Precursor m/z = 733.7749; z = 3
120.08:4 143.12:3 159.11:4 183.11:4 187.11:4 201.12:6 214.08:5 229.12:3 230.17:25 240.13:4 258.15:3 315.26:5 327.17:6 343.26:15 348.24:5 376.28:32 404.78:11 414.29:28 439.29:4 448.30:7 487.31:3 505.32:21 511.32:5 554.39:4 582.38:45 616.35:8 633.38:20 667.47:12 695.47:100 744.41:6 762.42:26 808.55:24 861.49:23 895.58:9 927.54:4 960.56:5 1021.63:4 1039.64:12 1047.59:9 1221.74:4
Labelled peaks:
- 376.28: y1 +K(+229.16)
- 505.32: y2 +E
- 633.38: y3 +Q
- 762.42: y4 +E
- 861.49: y5 +V
- 960.56: y6 +V
- 1047.59: y7 +S
- 343.26: b1 +(+229.16)-I
- 414.29: b2 +A
- 582.38: b4 +PA
- 695.47: b5 +L
- 808.55: b6 +I
- 895.58: b7 +S
- 1039.64: b9 +SG
- 487.31: y2-18
- 616.35: y3-17
- 744.41: y4-18
- 1021.63: b9-18
- 1221.74: b11-18
- 315.26: a1
- 554.39: a4
- 667.47: a5
- 159.11: int. SV-28
- 183.11: int. IS-18
- 187.11: int. SV
- 201.12: int. IS
- 229.12: int. VE
- 240.13: int. APA
- 258.15: int. SGI
- 230.17: whole tag
Rank 1: (+229.16)-IAPALISSGISVVEQEK(+229.16)
Confidence: very high, 99%
Theoretical neutral mass: 2198.2928 Da
Bonds covered: 14 of 16
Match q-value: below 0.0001
Protein: Gamma-enolase (Eno2, P17183)
Residues: 73-89
Taxon: Mus musculus
Order taken from the database: P3-A4, S8-G9

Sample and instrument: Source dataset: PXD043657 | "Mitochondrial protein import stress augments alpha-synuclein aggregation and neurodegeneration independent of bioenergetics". Origin (species): Mus musculus. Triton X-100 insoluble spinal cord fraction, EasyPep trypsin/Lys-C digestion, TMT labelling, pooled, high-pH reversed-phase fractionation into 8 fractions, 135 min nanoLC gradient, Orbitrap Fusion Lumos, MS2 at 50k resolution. The sample: material: spinal cord, Triton X-100 insoluble fraction; extract: 0.5% Triton X-100 insoluble fraction. Proteolytic enzyme: trypsin. MS used: Orbitrap Fusion Lumos.